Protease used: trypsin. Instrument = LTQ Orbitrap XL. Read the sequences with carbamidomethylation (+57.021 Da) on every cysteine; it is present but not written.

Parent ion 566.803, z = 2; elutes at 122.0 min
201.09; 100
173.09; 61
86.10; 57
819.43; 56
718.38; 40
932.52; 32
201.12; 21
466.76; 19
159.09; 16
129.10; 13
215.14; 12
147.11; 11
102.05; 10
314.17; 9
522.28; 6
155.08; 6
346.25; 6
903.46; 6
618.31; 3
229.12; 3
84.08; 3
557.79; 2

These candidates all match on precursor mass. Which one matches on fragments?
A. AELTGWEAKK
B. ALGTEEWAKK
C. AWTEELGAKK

A; AELTGWEAKK.

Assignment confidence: high, 99%
Fragment ions:
  84.08 imm. K-NH3
  86.10 imm. L/I
  102.05 imm. E
  129.10 y1-H2O+
  147.11 y1+
  159.09 imm. W
  173.09 a2+
  201.09 b2+
  215.14 internal LT
  314.17 b3+
  346.25 y3+
  466.76 y8++
  522.28 y9-H2O++
  557.79 precursor-H2O++
  718.38 y6+
  819.43 y7+
  932.52 y8+